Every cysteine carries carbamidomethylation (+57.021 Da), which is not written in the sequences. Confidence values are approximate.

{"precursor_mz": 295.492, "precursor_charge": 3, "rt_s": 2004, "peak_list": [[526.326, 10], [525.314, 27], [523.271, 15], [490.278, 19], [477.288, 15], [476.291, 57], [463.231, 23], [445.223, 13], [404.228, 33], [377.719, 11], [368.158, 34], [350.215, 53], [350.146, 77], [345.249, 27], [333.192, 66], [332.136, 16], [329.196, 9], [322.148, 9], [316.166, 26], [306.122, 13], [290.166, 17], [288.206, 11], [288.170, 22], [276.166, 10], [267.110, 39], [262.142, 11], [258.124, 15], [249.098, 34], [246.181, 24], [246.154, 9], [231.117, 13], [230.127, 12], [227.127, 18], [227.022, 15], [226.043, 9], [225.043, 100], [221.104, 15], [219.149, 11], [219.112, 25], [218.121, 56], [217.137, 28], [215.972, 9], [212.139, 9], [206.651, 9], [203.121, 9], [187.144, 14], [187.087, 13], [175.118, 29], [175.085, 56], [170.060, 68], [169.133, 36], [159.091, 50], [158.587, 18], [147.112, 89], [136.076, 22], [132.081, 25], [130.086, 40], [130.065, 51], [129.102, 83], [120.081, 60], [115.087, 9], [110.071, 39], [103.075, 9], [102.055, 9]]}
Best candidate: EHTLAWK
Probability correct: 98%
Mods: none | Calculated mass: 883.4552 Da | Matched intensity: 37% | Bonds covered: 5 of 6 | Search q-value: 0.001 | Precursor neutral mass: 883.454 Da | Residues the ladder does not order: E1-H2
Fragment assignments: 147.112 is y1; 129.102 is y1-H2O; 350.146 is b3-H2O; 333.192 is y2; 159.091 is imm W; 130.086 is y1-NH3; 267.110 is b2; 110.071 is imm H; 368.158 is b3; 249.098 is b2-H2O; 404.228 is y3; 316.166 is y2-NH3; 463.231 is b4-H2O; 158.587 is y2-NH3(2+); 102.055 is a1

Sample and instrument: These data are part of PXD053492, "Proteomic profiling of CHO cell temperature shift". Biological source: Cricetulus griseus. Conditions of this sample: strain: CHO-K1 (monoclonal antibody producing); material: cells; medium: SFM-II; treatment: 37 °C (no shift). Proteolytic enzyme: trypsin. Note that the data were acquired on Orbitrap Eclipse with HCD fragmentation.